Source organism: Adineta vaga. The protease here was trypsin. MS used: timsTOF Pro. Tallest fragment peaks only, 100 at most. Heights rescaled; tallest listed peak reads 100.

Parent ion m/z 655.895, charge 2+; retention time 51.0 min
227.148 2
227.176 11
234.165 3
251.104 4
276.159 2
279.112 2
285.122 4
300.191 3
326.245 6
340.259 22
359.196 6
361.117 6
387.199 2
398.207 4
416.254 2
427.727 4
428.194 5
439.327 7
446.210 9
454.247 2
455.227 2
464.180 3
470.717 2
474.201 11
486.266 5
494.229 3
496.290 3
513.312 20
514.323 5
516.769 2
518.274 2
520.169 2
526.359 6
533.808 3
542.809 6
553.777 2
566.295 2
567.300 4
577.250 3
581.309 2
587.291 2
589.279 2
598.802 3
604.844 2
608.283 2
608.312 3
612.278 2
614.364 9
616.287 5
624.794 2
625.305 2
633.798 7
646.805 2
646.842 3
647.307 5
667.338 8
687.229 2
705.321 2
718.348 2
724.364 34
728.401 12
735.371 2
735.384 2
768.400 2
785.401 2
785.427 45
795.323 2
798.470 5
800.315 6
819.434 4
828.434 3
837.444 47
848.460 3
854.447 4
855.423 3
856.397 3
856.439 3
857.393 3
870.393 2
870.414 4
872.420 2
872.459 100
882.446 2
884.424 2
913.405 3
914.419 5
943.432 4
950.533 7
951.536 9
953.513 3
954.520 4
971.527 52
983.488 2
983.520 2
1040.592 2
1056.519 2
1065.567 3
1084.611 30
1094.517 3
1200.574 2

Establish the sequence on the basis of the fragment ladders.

Precursor neutral mass is 1309.775 Da (m/z 655.895, charge state 2+).

y series read C-terminus first; origin at water plus a proton (19.018):
y? 513.312: +494.294 = an open gap
y? 614.364: +101.052 = T
y? 728.401: +114.037 = N
y? 785.427: +57.026 = G
y? 872.459: +87.032 = S
y? 971.527: +99.068 = V
y? 1084.611: +113.084 = L/I
From the last y ion up to MH+: 226.17 = a gap consistent with L/I + L/I

b series | from N-terminus | start H+ (1.007):
b2 227.176: +226.169 = a gap consistent with L/I + L/I
b3 340.259: +113.083 = L/I
b4 439.327: +99.068 = V
b5 526.359: +87.032 = S
b? 798.470: +272.111 = an open gap
From the final b ion to the whole peptide (MH+ minus water): 494.30 = an open gap

From these steps alone: <gap 226.169>LVSGNT<gap 494.294>. I and L are not distinguished.

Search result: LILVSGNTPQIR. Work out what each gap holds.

226.169 = LI (calculated 226.168)
494.294 = PQIR (calculated 494.297)
Calculated mass 1309.772 Da; observed 1309.775 Da.

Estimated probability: 99%
Peak assignments:
227.176 b2
300.191 internal LVS
326.245 internal ILV
340.259 b3
427.727 y8-18(2+)
439.327 b4
486.266 y9(2+)
496.290 y4-17
513.312 y4
526.359 b5
533.808 y10-18(2+)
542.809 y10(2+)
614.364 y5
728.401 y6
768.400 y7-17
785.427 y7
798.470 b8
854.447 y8-18
855.423 y8-17
872.459 y8
953.513 y9-18
971.527 y9
1084.611 y10